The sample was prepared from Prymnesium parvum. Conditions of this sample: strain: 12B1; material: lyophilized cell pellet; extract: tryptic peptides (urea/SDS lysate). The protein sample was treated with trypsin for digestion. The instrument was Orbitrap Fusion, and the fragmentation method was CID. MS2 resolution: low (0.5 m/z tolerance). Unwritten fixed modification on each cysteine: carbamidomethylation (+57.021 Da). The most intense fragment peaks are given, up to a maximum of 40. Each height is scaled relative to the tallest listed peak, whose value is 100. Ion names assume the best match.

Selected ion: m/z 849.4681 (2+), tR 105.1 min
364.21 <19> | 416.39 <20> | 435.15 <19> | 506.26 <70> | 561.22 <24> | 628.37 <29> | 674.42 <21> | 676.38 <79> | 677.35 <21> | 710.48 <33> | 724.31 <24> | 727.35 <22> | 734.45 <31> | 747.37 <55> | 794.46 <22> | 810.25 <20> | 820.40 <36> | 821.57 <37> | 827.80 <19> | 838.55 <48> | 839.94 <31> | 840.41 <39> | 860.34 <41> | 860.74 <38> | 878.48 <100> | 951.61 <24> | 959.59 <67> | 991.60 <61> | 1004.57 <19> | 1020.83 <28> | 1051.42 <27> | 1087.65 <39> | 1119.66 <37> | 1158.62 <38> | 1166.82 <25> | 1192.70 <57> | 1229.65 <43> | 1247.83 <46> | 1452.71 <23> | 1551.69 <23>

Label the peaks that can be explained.
- 364.21: y3 +GCK
- 435.15: y4 +A
- 506.26: y5 +A
- 676.38: y7 +GI
- 747.37: y8 +A
- 860.34: y9 +L
- 959.59: y10 +V
- 1087.65: y11 +Q
- 1158.62: y12 +A
- 1229.65: y13 +A
- 838.55: b9
- 951.61: b10 +L
- 1192.70: b13 +AGI
- 1004.57: b11-H2O
- 840.41: precursor-H2O 2+
- 677.35: y7 isotope

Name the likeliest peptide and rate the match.
LVGAQAAQVLAGIAAGCK - 99%

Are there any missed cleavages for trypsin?
None present.

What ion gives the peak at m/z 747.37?
m/z 747.37 = y8; the last 8 residues (AGIAAGCK), charge 1+.

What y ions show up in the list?
y3, y4, y5, y7, y8, y9, y10, y11, y12 and y13.

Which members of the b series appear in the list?
b9, b10 and b13.